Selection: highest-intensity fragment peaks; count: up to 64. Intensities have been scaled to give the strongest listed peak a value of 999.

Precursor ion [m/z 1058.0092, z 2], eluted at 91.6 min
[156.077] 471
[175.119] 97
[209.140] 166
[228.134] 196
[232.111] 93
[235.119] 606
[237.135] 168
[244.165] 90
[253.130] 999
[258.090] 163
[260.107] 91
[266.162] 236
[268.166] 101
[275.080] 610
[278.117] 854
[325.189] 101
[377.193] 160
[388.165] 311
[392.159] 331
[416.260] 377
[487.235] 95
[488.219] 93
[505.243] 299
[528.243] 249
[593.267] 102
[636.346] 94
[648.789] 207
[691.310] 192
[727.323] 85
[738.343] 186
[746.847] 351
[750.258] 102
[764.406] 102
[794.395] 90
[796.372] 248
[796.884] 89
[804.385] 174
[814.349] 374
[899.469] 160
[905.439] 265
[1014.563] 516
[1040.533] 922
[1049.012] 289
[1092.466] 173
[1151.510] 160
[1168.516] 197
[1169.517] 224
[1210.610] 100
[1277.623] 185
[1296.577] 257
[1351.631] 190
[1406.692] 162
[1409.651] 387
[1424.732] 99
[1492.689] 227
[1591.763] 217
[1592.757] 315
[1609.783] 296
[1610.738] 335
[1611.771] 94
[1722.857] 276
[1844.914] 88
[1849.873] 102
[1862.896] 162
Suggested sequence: HKEQLQSLMDTLYSTSPH [firm]
Modified residues: none | Calculated mass: 2114.0103 Da | Explained intensity: 33% | Bonds covered: 11 of 17 | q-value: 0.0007 | From protein: Myosin motor domain-containing protein (NEMVEDRAFT_v1g4553, A7RUF9) | Taxon: Nematostella vectensis
Ion assignments: 253.13 = y2 | 235.12 = y2-H2O | 156.08 = y1 | 1592.76 = y14 | 1049.01 = precursor-H2O²⁺ | 905.44 = y8 | 528.24 = y5 | 266.16 = b2 | 691.31 = y6 | 1351.63 = y12 | 804.39 = y7 | 1406.69 = b12-H2O | 1862.90 = b16 | 377.19 = b3-H2O | 1151.51 = y10 | 764.41 = b6 | 1849.87 = y16 | 1424.73 = b12 | 636.35 = b5 | 794.40 = b13²⁺ | 796.88 = y14²⁺

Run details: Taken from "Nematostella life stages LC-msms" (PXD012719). The origin of the sample is Nematostella vectensis. Proteins were cut into peptides with trypsin. Recorded with HCD fragmentation (instrument: Q Exactive).